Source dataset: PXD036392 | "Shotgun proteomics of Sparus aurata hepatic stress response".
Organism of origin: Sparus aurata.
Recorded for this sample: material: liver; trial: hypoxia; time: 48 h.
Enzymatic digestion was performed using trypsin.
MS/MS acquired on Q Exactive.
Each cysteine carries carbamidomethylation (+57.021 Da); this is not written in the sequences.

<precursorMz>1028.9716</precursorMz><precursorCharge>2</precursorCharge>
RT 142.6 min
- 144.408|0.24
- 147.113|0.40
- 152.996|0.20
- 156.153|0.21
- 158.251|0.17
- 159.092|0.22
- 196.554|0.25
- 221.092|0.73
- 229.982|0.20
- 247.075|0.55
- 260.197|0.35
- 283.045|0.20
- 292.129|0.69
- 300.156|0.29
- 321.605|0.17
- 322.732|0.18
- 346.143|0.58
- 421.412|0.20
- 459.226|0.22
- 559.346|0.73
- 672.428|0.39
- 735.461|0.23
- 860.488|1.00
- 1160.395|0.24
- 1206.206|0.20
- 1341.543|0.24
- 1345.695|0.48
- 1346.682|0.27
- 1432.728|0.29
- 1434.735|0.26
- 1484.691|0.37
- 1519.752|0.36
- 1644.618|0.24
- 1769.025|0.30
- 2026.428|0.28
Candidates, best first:
1) YGAMDSSGNWQGMIGEIIK (prob. 0.90)
Mods: none; Elemental formula: C89H137N23O29S2; Monoisotopic mass: 2055.9394 Da; Bonds covered: 10 of 18; Source protein: Glutamate receptor (si:ch211-251b21.1, A0A671XX64); Position in protein: 73-91; Protein's organism: Sparus aurata; Observed mass: 2055.929 Da; Residues whose order the peaks leave open: Y1-G2, M4-D5, G8-Q11, G12-M13, G15-I17
Labelled peaks: y1 at 147.113, imm. W at 159.092, b2 at 221.092, internal-MD at 247.075, y2 at 260.197, b3 at 292.129, internal-IGE at 300.156, y5 at 559.346, y6 at 672.428, y8 at 860.488, y12 at 1345.695, y13 at 1432.728, y14 at 1519.752